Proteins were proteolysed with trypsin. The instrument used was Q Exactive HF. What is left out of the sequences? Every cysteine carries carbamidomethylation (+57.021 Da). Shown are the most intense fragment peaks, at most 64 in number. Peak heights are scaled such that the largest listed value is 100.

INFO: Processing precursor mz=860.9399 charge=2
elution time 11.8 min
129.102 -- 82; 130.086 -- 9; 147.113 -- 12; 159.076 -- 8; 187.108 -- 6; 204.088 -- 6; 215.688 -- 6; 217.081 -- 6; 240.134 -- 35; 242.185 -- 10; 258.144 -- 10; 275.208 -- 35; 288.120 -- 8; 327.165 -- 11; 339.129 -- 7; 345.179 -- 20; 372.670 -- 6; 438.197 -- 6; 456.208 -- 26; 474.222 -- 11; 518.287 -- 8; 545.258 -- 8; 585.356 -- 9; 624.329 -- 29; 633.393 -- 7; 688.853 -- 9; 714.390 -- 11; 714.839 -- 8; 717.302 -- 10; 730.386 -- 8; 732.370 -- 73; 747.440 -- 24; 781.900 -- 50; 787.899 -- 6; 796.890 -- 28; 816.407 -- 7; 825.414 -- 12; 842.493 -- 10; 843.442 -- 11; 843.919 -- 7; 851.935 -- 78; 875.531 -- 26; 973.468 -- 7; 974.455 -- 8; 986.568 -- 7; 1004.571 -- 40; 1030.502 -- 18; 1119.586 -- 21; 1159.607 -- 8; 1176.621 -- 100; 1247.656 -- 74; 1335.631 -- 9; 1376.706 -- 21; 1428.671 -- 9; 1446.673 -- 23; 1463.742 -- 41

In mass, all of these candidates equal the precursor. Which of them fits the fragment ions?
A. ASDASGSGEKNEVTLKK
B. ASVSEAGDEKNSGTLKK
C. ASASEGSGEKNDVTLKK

Pick B, ASVSEAGDEKNSGTLKK.

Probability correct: 99%
Ion assignments: 1176.621: y11; 129.102: y1-H2O; 851.935: prec-H2O++; 1247.656: y12; 732.370: y14++; 781.900: y15++; 1463.742: y14; 1004.571: y9; 275.208: y2; 240.134: b3-H2O; 624.329: y12++; 875.531: y8; 456.208: b5-H2O; 747.440: y7; 1446.673: b15; 1119.586: y10; 1376.706: y13; 345.179: b4; 147.113: y1; 825.414: y16++; 474.222: b5; 327.165: b4-H2O; 258.144: b3; 717.302: b8; 242.185: int. LK; 1428.671: b15-H2O; 130.086: y1-NH3; 688.853: y13++; 974.455: b10; 159.076: b2; 714.839: b15-H2O++; 288.120: int. SEA; 545.258: b6; 1159.607: y11-NH3; 633.393: y6; 816.407: y16-H2O++; 986.568: y9-H2O; 787.899: b16++; 187.108: int. SV; 217.081: int. SE